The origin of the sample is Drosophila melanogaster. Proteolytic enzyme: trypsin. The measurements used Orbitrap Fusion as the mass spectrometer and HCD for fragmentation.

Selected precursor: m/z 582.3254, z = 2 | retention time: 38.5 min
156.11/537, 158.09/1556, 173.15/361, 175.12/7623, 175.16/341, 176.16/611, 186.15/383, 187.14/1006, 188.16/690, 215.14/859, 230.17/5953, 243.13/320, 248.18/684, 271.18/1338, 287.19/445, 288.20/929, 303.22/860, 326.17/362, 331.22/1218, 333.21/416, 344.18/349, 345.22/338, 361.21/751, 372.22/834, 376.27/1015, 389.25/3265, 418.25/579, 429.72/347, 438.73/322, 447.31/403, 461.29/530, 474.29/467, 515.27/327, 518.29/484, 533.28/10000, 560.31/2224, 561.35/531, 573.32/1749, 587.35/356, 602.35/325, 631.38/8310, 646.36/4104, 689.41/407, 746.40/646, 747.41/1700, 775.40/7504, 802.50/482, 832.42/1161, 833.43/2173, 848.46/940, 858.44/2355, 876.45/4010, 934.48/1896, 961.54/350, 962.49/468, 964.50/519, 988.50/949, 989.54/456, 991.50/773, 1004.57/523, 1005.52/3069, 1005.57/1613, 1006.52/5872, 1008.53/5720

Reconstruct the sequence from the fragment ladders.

The precursor ion (m/z 582.3254, charge 2+) has a neutral mass of 1162.636 Da.

y ions read from the C-terminal end; the starting point is water plus a proton (19.018):
y1 175.12: +156.10 = R
y2 288.20: +113.08 = L/I
y3 389.25: +101.05 = T
y4 518.29: +129.04 = E
y5 631.38: +113.09 = L/I
y6 746.40: +115.02 = D
y7 833.43: +87.03 = S
Mass difference, last y ion to MH+: 330.21 = T with the terminal +229.16

b ladder (N-terminus first), start = proton (1.007):
b1 331.22: +330.21 = T with the terminal +229.16
b2 418.25: +87.03 = S
b3 533.28: +115.03 = D
b4 646.36: +113.08 = L/I
b5 775.40: +129.04 = E
b6 876.45: +101.05 = T
b7 989.54: +113.09 = L/I
Whole peptide (MH+, less water) minus the last b ion: 156.09 = R

The spectrum is assigned to [TMT6plex]-TSDLETLR, calculated mass 1162.640 Da. The ladders do not distinguish L from I.

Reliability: 0.99
What each peak is: 533.28 b3, 631.38 y5, 175.12 y1, 775.40 b5, 230.17 cleaved tag, 646.36 b4, 876.45 b6, 389.25 y3, 858.44 b6-H2O, 833.43 y7, 573.32 precursor-H2O²⁺, 747.41 a5, 158.09 y1-NH3, 271.18 y2-NH3, 331.22 b1, 187.14 internal TL-CO, 848.46 a6, 288.20 y2, 303.22 a1, 215.14 internal TL, 372.22 y3-NH3, 746.40 y6, 418.25 b2, 518.29 y4, 989.54 b7, 326.17 internal LET-H2O, 961.54 a7, 344.18 internal LET, 515.27 b3-H2O, 243.13 internal LE